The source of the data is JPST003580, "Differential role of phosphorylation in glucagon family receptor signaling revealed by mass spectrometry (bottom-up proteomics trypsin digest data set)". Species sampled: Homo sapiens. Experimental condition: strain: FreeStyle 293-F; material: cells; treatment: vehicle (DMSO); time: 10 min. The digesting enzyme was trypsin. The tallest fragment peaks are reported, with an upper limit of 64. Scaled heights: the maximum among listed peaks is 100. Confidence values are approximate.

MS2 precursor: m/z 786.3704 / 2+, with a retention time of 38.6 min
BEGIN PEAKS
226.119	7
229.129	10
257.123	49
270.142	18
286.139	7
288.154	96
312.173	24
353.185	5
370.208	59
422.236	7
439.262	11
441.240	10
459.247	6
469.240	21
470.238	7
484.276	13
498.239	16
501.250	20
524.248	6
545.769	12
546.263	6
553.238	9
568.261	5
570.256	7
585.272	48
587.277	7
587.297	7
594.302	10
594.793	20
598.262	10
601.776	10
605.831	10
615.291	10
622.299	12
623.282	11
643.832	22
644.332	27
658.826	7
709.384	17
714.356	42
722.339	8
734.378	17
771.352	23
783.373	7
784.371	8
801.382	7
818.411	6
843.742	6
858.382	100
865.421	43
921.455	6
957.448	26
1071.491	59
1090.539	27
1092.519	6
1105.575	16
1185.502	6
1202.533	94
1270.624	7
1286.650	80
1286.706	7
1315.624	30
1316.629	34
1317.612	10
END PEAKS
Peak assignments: 229.129: a2, 257.123: b2, 312.173: y2, 353.185: b3-NH3, 370.208: b3, 498.239: y4, 501.250: b4, 585.272: y5, 587.297: a5, 598.262: b5-NH3, 601.776: y10 2+, 615.291: b5, 714.356: b6, 722.339: y12 2+, 771.352: y6, 783.373: b7-H2O, 784.371: b7-NH3, 801.382: b7, 858.382: y7, 957.448: y8, 1071.491: y9, 1185.502: y10-NH3, 1202.533: y10, 1315.624: y11, 1316.629: y11 13C
Call: (cam)-AQIMNVSWSADHR
Estimated confidence: 80%
Could also be: anything else (20%)
Precursor neutral mass: 1570.726 Da